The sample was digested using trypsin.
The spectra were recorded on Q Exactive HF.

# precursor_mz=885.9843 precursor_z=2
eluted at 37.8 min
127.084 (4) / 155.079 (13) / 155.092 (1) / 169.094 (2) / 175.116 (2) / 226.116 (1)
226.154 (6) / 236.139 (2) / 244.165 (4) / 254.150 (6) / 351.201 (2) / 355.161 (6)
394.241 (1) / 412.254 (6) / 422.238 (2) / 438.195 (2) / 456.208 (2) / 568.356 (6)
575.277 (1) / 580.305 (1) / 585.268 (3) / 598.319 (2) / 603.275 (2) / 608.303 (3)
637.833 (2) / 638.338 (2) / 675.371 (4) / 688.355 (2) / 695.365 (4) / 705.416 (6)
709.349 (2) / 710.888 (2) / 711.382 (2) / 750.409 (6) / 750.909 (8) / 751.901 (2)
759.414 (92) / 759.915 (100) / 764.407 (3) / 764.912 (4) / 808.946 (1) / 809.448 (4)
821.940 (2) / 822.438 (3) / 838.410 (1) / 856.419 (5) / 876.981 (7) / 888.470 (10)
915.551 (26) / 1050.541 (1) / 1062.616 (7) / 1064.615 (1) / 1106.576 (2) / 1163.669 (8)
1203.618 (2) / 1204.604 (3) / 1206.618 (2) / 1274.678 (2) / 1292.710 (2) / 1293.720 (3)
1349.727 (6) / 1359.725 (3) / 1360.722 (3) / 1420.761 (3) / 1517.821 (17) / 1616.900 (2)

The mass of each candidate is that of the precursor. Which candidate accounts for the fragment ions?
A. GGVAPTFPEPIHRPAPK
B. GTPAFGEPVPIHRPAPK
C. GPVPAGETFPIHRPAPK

Chosen: C (GPVPAGETFPIHRPAPK).

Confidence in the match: 99%
Peak identities: 127.08: a2; 155.08: b2; 226.12: int(PAG); 226.15: a3; 236.14: b3-H2O; 244.17: y2; 254.15: b3; 351.20: b4; 355.16: int(PAGE); 394.24: y4-H2O; 412.25: y4; 422.24: b5; 456.21: int(PAGET); 568.36: y5; 580.31: a7; 603.28: int(PAGETF); 608.30: b7; 638.34: y11-NH3++; 675.37: y12++; 705.42: y6; 709.35: b8; 710.89: y13++; 750.41: y14-H2O++; 750.91: y14-NH3++; 759.41: y14++; 759.92: y14++ isotope; 764.41: b15++; 764.91: b15++ isotope; 808.95: y15++; 838.41: b9-H2O; 856.42: b9; 876.98: precursor-H2O++; 915.55: y8; 1062.62: y9; 1163.67: y10; 1203.62: b12; 1292.71: y11; 1293.72: y11 isotope; 1349.73: y12; 1359.73: b13; 1360.72: b13 isotope; 1420.76: y13; 1517.82: y14; 1616.90: y15